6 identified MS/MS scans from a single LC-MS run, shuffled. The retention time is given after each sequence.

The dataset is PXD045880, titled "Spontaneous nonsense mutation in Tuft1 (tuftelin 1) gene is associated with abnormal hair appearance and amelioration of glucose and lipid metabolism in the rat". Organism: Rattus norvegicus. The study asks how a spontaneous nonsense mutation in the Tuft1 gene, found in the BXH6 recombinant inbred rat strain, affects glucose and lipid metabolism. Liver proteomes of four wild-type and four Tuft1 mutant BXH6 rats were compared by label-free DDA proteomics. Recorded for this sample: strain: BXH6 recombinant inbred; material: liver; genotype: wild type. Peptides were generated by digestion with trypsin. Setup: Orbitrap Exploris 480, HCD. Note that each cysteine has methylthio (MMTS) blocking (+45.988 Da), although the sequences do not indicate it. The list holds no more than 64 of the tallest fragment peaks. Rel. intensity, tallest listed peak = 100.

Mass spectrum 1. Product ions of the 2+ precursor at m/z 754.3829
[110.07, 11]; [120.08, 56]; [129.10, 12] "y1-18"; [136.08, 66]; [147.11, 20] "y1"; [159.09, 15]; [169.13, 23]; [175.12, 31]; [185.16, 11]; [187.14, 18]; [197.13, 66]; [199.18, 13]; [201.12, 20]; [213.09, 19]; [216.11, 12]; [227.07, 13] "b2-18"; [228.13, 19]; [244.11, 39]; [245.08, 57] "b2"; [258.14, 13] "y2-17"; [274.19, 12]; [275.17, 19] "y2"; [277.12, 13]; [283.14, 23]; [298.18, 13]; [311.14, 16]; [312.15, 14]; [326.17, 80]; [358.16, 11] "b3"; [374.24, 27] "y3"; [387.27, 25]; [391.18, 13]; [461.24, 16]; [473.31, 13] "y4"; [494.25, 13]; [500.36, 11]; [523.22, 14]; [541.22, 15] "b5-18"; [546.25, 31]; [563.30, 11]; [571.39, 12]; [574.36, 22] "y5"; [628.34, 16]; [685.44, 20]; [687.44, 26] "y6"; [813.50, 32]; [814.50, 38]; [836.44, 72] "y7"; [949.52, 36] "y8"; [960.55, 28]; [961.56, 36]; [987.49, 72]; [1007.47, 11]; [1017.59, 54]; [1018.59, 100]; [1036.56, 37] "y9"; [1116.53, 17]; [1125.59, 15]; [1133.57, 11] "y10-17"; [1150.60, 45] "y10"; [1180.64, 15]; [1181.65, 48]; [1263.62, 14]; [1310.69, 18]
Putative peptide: EDINSLCLTVVQK
Assignment confidence: 99%
RT (min): 102.6

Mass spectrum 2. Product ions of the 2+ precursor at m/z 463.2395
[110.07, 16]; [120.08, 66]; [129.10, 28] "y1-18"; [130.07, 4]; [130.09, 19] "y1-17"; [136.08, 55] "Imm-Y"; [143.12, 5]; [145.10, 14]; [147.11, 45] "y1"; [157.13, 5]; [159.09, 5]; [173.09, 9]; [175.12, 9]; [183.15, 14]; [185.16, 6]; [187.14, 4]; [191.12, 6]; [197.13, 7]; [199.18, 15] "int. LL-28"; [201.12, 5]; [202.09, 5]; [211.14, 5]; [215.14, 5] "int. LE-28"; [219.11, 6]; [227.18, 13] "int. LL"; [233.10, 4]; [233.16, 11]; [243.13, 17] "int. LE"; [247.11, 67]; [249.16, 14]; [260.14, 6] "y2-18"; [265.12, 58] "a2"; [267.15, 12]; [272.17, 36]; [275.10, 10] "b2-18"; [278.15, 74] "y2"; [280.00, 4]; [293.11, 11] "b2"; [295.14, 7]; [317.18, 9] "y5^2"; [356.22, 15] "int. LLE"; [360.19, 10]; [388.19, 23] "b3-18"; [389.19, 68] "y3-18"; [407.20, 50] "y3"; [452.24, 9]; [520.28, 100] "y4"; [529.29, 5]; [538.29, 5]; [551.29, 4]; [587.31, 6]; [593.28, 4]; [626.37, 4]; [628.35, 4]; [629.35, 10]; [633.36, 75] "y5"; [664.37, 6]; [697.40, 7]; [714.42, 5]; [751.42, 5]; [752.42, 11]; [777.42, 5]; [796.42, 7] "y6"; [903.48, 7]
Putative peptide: EYLLEMK
Assignment confidence: 99%
RT (min): 61.8

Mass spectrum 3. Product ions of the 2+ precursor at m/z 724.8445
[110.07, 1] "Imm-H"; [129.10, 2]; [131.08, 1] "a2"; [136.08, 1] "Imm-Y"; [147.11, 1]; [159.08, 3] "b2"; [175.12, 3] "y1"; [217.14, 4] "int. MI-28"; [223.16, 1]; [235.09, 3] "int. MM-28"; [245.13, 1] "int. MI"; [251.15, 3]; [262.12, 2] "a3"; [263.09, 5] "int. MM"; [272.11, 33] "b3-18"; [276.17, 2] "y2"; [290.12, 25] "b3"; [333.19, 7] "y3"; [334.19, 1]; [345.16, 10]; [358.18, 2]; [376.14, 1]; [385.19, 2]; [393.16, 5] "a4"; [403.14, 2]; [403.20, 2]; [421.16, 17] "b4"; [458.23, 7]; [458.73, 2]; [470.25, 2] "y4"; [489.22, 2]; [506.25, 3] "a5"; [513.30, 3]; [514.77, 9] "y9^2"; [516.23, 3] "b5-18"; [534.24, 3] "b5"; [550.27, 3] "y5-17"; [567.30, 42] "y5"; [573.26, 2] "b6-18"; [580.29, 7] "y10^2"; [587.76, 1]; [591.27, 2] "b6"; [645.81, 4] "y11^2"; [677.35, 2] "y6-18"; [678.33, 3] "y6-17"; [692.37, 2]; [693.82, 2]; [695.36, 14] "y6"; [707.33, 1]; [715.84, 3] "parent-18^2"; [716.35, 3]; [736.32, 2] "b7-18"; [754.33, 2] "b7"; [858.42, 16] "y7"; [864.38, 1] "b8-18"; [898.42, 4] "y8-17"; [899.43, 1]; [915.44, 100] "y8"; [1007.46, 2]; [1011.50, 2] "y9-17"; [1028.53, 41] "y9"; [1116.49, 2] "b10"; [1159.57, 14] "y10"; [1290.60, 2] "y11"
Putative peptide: GTMMIGYQPHGTR
Assignment confidence: 99%
RT (min): 39.5

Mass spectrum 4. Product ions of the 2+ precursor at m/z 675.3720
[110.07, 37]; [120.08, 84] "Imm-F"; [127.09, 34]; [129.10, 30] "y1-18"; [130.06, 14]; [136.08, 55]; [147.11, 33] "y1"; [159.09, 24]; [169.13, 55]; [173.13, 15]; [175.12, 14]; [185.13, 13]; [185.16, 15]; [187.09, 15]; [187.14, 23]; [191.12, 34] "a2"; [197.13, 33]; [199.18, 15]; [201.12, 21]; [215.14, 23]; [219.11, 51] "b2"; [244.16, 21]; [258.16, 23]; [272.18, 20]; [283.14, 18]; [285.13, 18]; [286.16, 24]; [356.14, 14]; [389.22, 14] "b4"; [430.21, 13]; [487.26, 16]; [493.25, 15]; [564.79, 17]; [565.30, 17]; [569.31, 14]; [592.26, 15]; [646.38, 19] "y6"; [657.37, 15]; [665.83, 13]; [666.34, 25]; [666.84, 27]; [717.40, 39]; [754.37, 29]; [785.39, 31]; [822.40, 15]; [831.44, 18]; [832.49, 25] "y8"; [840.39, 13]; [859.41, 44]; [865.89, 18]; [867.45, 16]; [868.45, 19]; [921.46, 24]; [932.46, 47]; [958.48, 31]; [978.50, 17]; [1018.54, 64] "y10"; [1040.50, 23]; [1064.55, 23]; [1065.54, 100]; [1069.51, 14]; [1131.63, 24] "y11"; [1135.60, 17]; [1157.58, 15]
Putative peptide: AFLGESVSALDIK
Assignment confidence: 99%
RT (min): 87.2

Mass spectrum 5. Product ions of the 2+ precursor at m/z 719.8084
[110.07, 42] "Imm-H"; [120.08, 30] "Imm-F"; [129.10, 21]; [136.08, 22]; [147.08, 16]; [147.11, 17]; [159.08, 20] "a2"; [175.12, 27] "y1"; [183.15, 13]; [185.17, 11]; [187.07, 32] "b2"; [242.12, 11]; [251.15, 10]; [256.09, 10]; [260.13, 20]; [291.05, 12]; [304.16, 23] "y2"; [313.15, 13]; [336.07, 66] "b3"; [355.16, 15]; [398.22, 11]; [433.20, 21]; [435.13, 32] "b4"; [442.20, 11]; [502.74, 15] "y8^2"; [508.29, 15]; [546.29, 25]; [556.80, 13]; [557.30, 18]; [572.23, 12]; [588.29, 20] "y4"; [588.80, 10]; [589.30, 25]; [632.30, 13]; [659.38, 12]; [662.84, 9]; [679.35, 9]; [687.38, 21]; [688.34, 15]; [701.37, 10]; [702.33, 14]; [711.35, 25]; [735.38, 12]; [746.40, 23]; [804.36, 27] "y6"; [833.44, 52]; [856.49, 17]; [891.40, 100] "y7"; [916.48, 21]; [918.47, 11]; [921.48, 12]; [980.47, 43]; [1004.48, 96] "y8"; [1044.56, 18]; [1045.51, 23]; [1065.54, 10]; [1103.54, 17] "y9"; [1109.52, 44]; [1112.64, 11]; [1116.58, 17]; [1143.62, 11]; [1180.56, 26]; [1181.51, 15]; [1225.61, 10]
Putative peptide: DACVISSEFHER
Assignment confidence: 99%
Probably co-isolated: TGTAEM[Oxidation]SSILEER/2 at m/z 720.34, with 260.13 [b3]; 433.20 [y3]; 546.29 [y4]; 659.38 [y5]; 746.40 [y6]; 833.44 [y7]; 980.47 [y8]; 1109.52 [y9]; 1180.56 [y10]
RT (min): 62.6

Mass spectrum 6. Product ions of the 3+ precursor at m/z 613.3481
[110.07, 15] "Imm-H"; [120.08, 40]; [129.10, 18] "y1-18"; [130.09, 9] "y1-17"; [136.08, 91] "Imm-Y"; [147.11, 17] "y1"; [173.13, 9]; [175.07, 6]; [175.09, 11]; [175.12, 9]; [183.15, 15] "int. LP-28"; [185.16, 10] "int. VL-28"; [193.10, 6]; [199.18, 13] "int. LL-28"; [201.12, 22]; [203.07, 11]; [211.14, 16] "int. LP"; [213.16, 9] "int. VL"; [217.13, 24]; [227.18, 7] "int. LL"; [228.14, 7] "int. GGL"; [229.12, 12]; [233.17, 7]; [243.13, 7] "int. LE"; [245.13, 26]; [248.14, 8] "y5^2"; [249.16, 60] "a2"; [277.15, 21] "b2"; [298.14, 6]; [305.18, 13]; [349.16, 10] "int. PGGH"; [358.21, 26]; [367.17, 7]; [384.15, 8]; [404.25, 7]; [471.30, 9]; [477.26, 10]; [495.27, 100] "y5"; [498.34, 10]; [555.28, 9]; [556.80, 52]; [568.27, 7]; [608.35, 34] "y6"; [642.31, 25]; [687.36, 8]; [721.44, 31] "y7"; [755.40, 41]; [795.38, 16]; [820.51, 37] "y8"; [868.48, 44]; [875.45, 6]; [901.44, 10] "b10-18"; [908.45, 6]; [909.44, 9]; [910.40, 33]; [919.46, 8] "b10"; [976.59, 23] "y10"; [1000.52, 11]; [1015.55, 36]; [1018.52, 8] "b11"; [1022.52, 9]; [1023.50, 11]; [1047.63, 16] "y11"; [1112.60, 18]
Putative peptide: YLEGTGGLAGVVLLPGGHK
Assignment confidence: 99%
RT (min): 85.9